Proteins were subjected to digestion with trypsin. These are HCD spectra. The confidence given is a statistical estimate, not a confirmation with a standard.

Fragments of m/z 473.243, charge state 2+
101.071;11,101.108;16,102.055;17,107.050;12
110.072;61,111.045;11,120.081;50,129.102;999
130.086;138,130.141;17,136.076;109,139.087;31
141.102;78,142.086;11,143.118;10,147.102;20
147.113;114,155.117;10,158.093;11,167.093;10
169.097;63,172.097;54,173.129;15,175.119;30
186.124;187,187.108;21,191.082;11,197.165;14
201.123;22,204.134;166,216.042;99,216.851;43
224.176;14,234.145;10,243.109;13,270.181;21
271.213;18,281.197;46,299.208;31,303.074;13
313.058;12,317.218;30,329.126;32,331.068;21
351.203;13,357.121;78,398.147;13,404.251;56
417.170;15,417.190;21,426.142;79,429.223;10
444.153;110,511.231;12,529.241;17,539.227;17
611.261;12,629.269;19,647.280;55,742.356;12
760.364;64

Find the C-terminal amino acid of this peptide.
Residue: lysine (K).

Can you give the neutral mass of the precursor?
Neutral mass: 944.471 Da; formula: (m/z − 1.00728) × 2.

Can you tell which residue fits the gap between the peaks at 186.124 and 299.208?
For a gap of 113.084, the match is leucine or isoleucine (L/I), with residue mass 113.084.

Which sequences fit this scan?
GKLY(ph)SLGK - 99%

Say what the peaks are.
imm(K) at 101.11; y1-18 at 129.10; y1-17 at 130.09; imm(Y) at 136.08; y1 at 147.11; b2-17 at 169.10; b2 at 186.12; y2-17 at 187.11; y2 at 204.13; imm(Y(ph)) at 216.04; a3 at 271.21; b3-18 at 281.20; b3 at 299.21; y3 at 317.22; y4 at 404.25; internal LY(ph)S-18 at 426.14; internal LY(ph)S at 444.15; b5-18 at 611.26; b5 at 629.27; y5 at 647.28; b6 at 742.36; y6 at 760.36

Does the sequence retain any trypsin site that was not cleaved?
Cleavage did not occur after K2; the total is 1.

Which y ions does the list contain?
y1, y2, y3, y4, y5 and y6.

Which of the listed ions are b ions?
b2, b3, b5 and b6.